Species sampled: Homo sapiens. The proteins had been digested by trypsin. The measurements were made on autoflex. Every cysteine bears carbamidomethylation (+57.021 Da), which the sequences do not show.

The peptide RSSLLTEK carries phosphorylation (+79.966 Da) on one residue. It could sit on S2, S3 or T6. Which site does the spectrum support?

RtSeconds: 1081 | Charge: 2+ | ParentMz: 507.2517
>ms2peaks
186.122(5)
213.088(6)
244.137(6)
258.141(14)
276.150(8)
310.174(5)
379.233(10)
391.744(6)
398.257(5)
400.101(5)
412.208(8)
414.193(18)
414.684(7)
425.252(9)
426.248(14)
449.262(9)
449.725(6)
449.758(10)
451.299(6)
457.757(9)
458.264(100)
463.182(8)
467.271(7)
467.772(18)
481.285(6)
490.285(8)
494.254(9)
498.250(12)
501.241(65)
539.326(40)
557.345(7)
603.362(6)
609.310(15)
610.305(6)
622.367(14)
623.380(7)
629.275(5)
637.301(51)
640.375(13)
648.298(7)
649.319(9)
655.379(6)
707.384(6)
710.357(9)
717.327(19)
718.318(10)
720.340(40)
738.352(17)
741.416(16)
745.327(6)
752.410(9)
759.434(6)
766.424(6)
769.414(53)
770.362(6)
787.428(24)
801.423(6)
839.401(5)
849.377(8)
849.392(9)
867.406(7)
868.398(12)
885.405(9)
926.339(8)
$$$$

Modification at S3 explains b2 at 244.137 and y6 at 770.362; modification at S2 does not. Supporting ion data: y4 at 490.285, y5 at 603.362 and b5 at 637.301. Fit: S3, not T6. The modified residue is S3: RSS[+79.9663]LLTEK.

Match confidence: 0.90
Lower-ranked matches: RS[+79.9663]SLLTEK (0.10)
Assigned peaks for the first candidate:
* 244.137 = b2
* 258.141 = y2-H2O
* 276.150 = y2
* 426.248 = b4-H3PO4
* 458.264 = prec-H3PO4²⁺
* 490.285 = y4
* 498.250 = prec-H2O²⁺
* 539.326 = b5-H3PO4
* 603.362 = y5
* 609.310 = a5
* 637.301 = b5
* 640.375 = b6-H3PO4
* 710.357 = a6
* 720.340 = b6-H2O
* 738.352 = b6
* 759.434 = y7-H3PO4
* 769.414 = b7-H3PO4
* 770.362 = y6
* 839.401 = y7-H2O
* 849.392 = b7-H2O
* 867.406 = b7